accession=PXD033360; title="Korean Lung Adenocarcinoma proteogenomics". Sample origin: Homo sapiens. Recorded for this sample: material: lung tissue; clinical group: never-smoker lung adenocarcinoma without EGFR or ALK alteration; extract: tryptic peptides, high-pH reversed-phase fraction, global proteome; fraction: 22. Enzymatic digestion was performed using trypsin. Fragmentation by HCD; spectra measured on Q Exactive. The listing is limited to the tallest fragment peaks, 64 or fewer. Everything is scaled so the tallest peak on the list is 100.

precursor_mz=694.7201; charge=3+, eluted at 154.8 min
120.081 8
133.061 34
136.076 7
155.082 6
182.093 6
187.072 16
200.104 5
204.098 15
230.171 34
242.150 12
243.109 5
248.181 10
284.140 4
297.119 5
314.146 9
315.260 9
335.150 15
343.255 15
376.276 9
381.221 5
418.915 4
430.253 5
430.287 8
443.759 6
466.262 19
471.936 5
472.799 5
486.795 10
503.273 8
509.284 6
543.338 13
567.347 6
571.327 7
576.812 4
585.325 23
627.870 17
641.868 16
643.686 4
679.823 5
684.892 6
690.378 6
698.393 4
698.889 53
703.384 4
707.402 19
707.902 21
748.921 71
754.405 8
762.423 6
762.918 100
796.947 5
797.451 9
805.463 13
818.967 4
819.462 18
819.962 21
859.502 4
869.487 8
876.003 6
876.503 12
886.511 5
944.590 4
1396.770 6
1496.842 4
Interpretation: (+229.16)-ISHYRPWINQILQAN (very high, 99%)
Modified residues: a TMT 6/10/11-plex tag on the N-terminus
Calculated monoisotopic mass: 2081.1373 Da
Precursor mass error: +0.5 ppm
Share of listed intensity explained: 57%
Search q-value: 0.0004
Protein match: Chymase (CMA1, P23946)
Protein positions: 233-247
Observed mass: 2081.138 Da
Order not shown by the fragments: Y4-R5, P6-W7
Peak assignments:
ion	m/z
y1	133.061
immonium Y	136.076
y2-17	187.072
internal QA	200.104
y2	204.098
intact tag	230.171
internal QI	242.150
internal NQ	243.109
internal PW	284.140
y3-18	314.146
a1	315.260
b1	343.255
b2	430.287
b5^2	443.759
b3	567.347
b7-17^2	576.812
b7^2	585.325
b8^2	641.868
b9-17^2	690.378
b9^2	698.889
b10-17^2	754.405
b10^2	762.918
b11^2	819.462
b11^2 iso1	819.962
b5-17	869.487
b12^2	876.003
b12^2 iso1	876.503
b5	886.511
b9	1396.770